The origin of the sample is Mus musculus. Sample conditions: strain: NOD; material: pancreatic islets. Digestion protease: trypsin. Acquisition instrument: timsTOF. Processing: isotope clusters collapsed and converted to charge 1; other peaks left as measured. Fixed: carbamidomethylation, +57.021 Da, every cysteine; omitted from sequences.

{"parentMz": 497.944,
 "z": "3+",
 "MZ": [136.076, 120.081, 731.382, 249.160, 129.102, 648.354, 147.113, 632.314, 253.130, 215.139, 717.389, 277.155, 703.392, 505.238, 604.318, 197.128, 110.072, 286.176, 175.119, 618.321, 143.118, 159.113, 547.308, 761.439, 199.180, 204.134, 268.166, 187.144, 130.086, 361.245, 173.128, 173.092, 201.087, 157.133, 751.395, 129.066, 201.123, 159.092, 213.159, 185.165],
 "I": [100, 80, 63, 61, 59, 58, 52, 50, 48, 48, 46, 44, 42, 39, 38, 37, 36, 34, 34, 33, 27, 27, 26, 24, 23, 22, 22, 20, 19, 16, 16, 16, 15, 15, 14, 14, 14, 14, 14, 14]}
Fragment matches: y1-H2O at 129.102; y1-NH3 at 130.086; imm(Y) at 136.076; y1 at 147.113; int. LTA-H2O at 268.166; int. LTA at 286.176; y3 at 361.245; y5 at 547.308; a5 at 604.318; b5 at 632.314; y6 at 648.354; a6 at 703.392; b6 at 731.382; y7 at 761.439
Leading candidate: SQRPYVLTADTLK - firm
Chemical formula: C66H110N18O21; Backbone bonds with an ion: 6 of 12; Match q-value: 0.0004; Observed mass: 1490.810 Da